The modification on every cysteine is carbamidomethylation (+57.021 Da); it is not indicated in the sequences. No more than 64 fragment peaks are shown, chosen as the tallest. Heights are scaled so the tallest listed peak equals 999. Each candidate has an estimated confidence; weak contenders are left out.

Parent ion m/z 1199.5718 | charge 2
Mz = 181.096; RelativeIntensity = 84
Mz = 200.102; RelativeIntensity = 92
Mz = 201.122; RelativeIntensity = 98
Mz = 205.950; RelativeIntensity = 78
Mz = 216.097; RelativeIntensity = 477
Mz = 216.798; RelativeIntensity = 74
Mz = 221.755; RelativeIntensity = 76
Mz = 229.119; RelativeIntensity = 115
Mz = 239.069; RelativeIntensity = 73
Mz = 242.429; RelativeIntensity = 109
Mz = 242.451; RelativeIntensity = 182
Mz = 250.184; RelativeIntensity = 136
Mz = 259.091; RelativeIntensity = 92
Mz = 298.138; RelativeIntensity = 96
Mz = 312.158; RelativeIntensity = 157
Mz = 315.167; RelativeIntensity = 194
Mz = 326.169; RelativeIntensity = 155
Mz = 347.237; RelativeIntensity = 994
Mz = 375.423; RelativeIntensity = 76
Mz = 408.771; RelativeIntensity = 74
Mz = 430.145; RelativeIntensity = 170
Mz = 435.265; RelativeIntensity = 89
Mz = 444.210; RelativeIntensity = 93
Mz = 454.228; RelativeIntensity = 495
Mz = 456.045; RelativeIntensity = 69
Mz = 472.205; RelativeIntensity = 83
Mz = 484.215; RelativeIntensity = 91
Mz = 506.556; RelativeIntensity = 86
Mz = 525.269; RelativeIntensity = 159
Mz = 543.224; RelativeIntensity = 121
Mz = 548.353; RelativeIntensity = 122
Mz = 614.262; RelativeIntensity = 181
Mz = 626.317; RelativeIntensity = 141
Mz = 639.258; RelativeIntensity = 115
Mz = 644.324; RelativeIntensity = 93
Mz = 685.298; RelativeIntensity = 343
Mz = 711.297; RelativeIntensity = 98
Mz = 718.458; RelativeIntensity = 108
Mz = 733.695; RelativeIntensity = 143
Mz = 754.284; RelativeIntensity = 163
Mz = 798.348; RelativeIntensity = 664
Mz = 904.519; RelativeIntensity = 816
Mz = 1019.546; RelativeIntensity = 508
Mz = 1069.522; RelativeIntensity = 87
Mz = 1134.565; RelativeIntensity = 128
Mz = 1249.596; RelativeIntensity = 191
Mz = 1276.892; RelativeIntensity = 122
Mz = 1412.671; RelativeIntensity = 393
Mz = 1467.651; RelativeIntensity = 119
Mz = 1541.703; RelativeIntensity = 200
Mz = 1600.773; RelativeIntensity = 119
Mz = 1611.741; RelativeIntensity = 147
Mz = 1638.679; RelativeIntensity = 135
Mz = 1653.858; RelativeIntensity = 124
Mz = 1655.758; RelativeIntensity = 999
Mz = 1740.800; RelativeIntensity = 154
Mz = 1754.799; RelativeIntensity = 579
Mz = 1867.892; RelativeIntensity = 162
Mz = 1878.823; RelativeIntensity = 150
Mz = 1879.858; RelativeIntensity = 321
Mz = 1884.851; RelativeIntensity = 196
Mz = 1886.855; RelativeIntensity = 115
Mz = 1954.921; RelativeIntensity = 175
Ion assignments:
ion	m/z
y3	435.265
y4	548.353
y6	718.458
y8	904.519
y9	1019.546
y10	1134.565
y11	1249.596
y12	1412.671
y13	1541.703
y14	1655.758
y15	1754.799
y16	1867.892
y17	1954.921
b2	216.097
b3	315.167
b4	444.210
b6	644.324
b3-NH3	298.138
b6-H2O	626.317
internal SL	201.122
internal VE	229.119
Hits:
1. TNVESLVNEYDDN[Deamidated]GEGIILFR (almost certain)
PTMs: deamidation on N13
Chemical formula: C104H160N26O39
Error: -1.9 ppm
Matched intensity: 44%
Neutral mass: 2397.129 Da
Order not shown by the fragments: T1-N2, G14-E15, G16-I17, L19-R21

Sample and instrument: Sample source (organism): Homo sapiens. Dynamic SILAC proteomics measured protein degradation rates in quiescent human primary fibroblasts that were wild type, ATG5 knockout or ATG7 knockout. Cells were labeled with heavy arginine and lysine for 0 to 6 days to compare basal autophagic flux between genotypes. Experimental condition: strain: HCA2-hTert; material: primary fibroblasts; genotype: ATG7 knockout; treatment: heavy SILAC labeling (13C6 Arg, 13C6 Lys); time: 6 days of labeling; medium: SILAC MEM with 15% dialyzed FBS; setting: confluent quiescent culture. The technique used to fragment the peptides was HCD.